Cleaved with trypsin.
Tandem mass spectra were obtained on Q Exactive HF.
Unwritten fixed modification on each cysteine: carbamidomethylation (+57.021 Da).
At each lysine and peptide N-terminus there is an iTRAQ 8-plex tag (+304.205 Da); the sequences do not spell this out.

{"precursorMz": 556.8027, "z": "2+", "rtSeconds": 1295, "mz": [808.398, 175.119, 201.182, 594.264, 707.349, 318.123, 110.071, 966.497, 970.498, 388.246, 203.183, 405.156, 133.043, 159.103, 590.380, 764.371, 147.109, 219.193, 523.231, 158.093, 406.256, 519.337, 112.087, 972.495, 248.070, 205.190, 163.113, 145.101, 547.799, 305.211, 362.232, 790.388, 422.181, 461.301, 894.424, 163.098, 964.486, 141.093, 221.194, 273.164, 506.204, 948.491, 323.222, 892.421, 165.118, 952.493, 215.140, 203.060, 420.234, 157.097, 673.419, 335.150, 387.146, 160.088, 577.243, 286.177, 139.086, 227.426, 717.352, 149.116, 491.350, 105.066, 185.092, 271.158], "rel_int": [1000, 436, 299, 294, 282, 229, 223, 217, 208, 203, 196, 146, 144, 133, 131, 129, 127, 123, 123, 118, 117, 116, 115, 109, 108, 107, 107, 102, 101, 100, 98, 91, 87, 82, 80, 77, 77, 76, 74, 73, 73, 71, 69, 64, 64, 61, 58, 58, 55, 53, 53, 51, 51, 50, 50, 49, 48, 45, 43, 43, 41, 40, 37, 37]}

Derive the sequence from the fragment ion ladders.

The uncharged mass of the precursor at m/z 556.8027 (2+) is 1111.591 Da.

In the y series, reading runs from the C-terminus and begins at water plus a proton (19.018):
y1 175.119: +156.101 = R
y2 335.150: +160.031 = C(+57.02)
y3 422.181: +87.031 = S
y4 523.231: +101.050 = T
y5 594.264: +71.033 = A
y6 707.349: +113.085 = L/I
The last y ion falls 405.25 short of MH+, which corresponds to T with the terminal +304.21

b ions read from the N-terminal end; the starting point is a proton (1.007):
b1 406.256: +405.249 = T with the terminal +304.21
b2 519.337: +113.081 = L/I
b3 590.380: +71.043 = A

Match: TLATSCR, calculated mass 1111.596 Da. These steps cannot tell L from I.

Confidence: secure, 99%
Annotation: 112.087 [immonium R-NH3], 133.043 [immonium C(cam)], 158.093 [y1-NH3], 175.119 [y1], 286.177 [int. LAT], 305.211 [cleaved tag], 318.123 [y2-NH3], 335.150 [y2], 405.156 [y3-NH3], 406.256 [b1], 422.181 [y3], 491.350 [a2], 506.204 [y4-NH3], 519.337 [b2], 523.231 [y4], 547.799 [p-H2O++], 577.243 [y5-NH3], 590.380 [b3], 594.264 [y5], 673.419 [b4-H2O], 707.349 [y6]